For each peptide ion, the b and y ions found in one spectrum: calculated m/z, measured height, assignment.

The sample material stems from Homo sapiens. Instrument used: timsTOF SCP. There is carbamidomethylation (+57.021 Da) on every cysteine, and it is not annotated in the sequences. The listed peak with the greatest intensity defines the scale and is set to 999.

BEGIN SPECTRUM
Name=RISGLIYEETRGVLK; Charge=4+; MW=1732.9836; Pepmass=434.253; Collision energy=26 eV
Masse 466.264, Int. 992 (y8++)
Masse 527.330, Int. 581 (b5)
Masse 547.796, Int. 999 (y9++)
Masse 673.436, Int. 489 (y6)
Masse 802.478, Int. 347 (y7)
Masse 931.521, Int. 524 (y8)
END SPECTRUM

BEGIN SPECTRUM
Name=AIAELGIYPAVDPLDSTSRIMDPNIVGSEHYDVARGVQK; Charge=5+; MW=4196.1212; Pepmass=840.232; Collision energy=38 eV
Masse 374.240, Int. 629 (y3)
Masse 385.208, Int. 959 (b4)
Masse 431.261, Int. 873 (y4)
Masse 498.292, Int. 621 (b5)
Masse 555.314, Int. 787 (b6)
Masse 586.812, Int. 991 (y10++)
Masse 668.398, Int. 338 (b7)
Masse 723.360, Int. 598 (y13++)
Masse 772.894, Int. 71 (y14++)
Masse 829.436, Int. 999 (y15++)
Masse 831.461, Int. 590 (b8)
Masse 872.495, Int. 370 (y8)
Masse 999.551, Int. 315 (b10)
Masse 1035.558, Int. 527 (y9)
Masse 1098.619, Int. 448 (b11)
Masse 1544.782, Int. 496 (y14)
END SPECTRUM

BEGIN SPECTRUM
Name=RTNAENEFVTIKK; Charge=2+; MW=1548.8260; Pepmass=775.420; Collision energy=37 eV
Masse 275.208, Int. 999 (y2)
Masse 388.292, Int. 699 (y3)
Masse 443.236, Int. 460 (b4)
Masse 489.340, Int. 690 (y4)
Masse 572.279, Int. 283 (b5)
Masse 735.476, Int. 752 (y6)
Masse 815.364, Int. 752 (b7)
Masse 962.433, Int. 442 (b8)
Masse 1061.501, Int. 221 (b9)
Masse 1162.549, Int. 477 (b10)
Masse 1275.633, Int. 654 (b11)
END SPECTRUM